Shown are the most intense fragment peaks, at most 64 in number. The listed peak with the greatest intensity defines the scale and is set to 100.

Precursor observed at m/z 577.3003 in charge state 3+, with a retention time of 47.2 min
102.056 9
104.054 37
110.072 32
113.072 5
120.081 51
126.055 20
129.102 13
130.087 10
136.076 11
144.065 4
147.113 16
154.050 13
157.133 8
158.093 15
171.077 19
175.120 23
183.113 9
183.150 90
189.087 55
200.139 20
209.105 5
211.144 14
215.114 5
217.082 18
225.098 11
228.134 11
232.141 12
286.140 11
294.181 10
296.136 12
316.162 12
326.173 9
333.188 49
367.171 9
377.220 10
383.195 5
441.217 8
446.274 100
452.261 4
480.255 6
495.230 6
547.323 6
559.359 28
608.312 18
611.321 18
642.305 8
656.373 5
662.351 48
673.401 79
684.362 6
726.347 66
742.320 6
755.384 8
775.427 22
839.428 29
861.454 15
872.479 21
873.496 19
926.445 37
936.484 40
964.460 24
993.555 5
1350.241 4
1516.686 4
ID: IASHAQFNGMNLLTGR [possible, 50%]; or IASHAQFNGMNILTGR [possible, 50%]
Observed mass: 1728.879 Da
Fragment ions (first sequence): y4 (446.274), y6 (673.401), imm(F) (120.081), y3 (333.188), imm(M) (104.054), b9 (926.445), imm(H) (110.072), y5 (559.359), y1 (175.120), int NL-CO (200.139), b6 (608.312), y1-NH3 (158.093), y8 (861.454), y3-NH3 (316.162), y2 (232.141), int ASH (296.136), int SH (225.098), int NL (228.134), int ASHA (367.171), b7 (755.384), a2 (157.133), b5 (480.255), y2-NH3 (215.114), int HA (209.105), y6-NH3 (656.373), a5 (452.261)
Likely co-fragmented peptide: SEPIDGLM[+15.9949]FK (2+), giving y1 (147.113), b2 (217.082), y2 (294.181), y3 (441.217), y5 (611.321), y6 (726.347), y7 (839.428), y8 (936.484)

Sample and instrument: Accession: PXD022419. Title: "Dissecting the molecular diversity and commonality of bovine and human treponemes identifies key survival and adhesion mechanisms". Digestion: trypsin. The instrument in this experiment was Q Exactive.